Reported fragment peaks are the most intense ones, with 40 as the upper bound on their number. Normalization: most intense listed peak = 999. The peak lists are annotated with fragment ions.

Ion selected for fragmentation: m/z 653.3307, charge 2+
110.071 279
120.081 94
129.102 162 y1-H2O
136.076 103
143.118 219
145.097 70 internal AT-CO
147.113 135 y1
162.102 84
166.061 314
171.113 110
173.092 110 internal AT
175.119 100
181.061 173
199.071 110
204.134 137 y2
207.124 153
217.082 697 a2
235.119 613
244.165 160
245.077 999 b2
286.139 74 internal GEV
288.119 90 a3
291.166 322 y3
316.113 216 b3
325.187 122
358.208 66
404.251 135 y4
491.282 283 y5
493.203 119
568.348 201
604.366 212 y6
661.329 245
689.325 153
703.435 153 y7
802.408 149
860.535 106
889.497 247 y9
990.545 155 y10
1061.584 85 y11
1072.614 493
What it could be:
* DEATGEVLSLSGK 99%
Share of listed intensity explained: 51% | Backbone bonds with an ion: 10 of 12 | Precursor neutral mass: 1304.647 Da

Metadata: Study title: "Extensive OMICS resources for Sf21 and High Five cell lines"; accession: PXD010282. Organisms in this study: Spodoptera frugiperda and Trichoplusia ni. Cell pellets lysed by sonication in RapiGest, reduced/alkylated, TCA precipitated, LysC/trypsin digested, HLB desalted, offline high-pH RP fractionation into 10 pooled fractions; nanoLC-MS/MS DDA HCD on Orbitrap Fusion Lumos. For digestion, trypsin was used. These are deconvoluted peaks, so an ion of higher charge, the precursor included, can appear at its 1+ m/z.